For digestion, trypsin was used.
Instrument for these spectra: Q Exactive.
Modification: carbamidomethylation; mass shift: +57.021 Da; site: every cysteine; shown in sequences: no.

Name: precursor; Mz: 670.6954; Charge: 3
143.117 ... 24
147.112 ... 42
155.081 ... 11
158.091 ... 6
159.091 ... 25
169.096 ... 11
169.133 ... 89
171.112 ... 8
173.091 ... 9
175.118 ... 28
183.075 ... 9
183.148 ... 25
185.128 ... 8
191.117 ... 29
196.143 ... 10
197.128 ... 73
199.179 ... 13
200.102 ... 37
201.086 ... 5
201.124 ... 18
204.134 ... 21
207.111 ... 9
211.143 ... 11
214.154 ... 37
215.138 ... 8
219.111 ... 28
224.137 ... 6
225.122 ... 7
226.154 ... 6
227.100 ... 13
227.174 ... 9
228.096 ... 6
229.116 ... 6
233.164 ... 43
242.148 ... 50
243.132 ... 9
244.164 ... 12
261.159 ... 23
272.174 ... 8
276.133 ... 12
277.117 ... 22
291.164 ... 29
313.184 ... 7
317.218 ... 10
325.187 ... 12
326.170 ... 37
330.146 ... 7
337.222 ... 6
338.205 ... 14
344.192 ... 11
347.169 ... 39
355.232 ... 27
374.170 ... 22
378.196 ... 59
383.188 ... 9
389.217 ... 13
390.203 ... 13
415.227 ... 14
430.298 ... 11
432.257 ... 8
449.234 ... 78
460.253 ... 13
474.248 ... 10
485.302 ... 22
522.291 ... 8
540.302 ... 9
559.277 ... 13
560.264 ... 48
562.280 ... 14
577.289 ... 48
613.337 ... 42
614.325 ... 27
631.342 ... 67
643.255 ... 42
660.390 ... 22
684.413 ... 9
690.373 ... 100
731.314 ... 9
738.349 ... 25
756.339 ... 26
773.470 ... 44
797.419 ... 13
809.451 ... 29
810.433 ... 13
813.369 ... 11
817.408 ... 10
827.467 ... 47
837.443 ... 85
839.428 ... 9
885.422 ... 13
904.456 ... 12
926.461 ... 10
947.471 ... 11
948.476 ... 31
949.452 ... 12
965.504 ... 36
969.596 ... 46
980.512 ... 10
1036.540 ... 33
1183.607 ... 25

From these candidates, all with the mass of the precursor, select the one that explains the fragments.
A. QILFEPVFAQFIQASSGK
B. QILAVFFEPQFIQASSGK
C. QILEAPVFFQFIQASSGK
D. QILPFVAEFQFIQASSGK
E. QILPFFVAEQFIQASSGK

Chosen: A (QILFEPVFAQFIQASSGK).

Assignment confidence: 0.99
Identified fragments: 147.112 y_1; 169.133 internal-PV-CO; 191.117 internal-FA-CO; 197.128 internal-PV; 199.179 internal-IL-CO; 200.102 internal-AQ; 204.134 y_2; 214.154 a_2; 219.111 internal-FA; 224.137 b_2-H2O; 225.122 y_5 2+; 227.100 internal-EP; 227.174 internal-IL; 233.164 internal-LF-CO; 242.148 b_2; 261.159 internal-LF; 276.133 internal-QF; 277.117 internal-FE; 291.164 y_3; 313.184 internal-IQA; 326.170 internal-EPV; 337.222 b_3-H2O; 338.205 b_3-NH3; 344.192 internal-PVF; 347.169 internal-FAQ; 355.232 b_3; 374.170 internal-FEP; 378.196 y_4; 389.217 internal-QFI; 390.203 internal-LFE; 449.234 y_5; 460.253 internal-AQFI; 474.248 y_9-H2O 2+; 559.277 y_6-H2O; 560.264 y_6-NH3; 577.289 y_6; 613.337 b_5-H2O; 631.342 b_5; 690.373 y_7; 809.451 b_7-H2O; 810.433 b_7-NH3; 827.467 b_7; 837.443 y_8; 948.476 y_9-NH3; 965.504 y_9; 1036.540 y_10; 1183.607 y_11